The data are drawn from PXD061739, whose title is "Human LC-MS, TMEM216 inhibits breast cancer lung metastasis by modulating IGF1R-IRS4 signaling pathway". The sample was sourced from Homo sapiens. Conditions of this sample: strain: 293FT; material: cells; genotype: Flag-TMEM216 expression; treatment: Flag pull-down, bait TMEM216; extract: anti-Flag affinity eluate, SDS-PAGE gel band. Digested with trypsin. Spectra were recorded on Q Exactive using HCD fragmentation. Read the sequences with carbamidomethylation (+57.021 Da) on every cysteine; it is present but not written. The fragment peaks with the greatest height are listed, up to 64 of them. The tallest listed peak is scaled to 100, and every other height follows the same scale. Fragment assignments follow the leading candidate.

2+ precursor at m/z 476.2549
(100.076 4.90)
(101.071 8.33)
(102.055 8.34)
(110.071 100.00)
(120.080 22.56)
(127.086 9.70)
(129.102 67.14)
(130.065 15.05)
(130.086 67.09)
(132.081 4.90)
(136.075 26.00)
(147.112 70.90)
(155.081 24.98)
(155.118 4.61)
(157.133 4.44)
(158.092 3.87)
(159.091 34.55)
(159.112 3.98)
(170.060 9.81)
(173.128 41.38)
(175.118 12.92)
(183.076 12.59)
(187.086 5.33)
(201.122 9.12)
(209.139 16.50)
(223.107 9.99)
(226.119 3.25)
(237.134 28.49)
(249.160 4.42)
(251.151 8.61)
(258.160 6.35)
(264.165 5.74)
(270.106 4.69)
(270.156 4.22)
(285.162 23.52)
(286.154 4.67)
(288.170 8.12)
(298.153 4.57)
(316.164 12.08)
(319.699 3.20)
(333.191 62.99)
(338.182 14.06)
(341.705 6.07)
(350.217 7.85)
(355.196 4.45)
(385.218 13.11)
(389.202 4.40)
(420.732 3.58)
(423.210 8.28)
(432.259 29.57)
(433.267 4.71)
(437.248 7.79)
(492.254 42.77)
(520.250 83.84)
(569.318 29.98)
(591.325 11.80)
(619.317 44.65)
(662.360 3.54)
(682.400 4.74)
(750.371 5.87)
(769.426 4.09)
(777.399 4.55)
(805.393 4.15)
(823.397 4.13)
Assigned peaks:
  147.112 y1
  333.191 y2
  432.259 y3
  569.318 y4
  285.162 y4^2+
  682.400 y5
  341.705 y5^2+
  769.426 y6
  385.218 y6^2+
  183.076 b2
  270.106 b3
  520.250 b5
  619.317 b6
  805.393 b7
  129.102 y1-H2O
  130.086 y1-NH3
  316.164 y2-NH3
  155.081 a2
  492.254 a5
  591.325 a6
  777.399 a7
  173.128 internal SL-CO
  201.122 internal SL
  209.139 internal HV-CO
  237.134 internal HV
  251.151 internal LH
  258.160 internal VW-CO
  286.154 internal VW
  338.182 internal SLH
  350.217 internal LHV
  423.210 internal HVW
  437.248 internal SLHV
  101.071 immonium Q
  110.071 immonium H
  159.091 immonium W
Best candidate: [-17.0265]-QASLHVWK
Estimated confidence: secure
Modified residues: cyclisation to pyroglutamate on the N-terminus
Formula: C45H66N12O11
Theoretical neutral mass: 950.4974 Da
Mass error: -2.3 ppm
Share of listed intensity explained: 81%
Bond coverage: 6 of 7
Source protein: Stalled ribosome sensor GCN1 (GCN1, Q92616)
Residues: 1902-1909
Taxon: Homo sapiens
Observed mass: 950.495 Da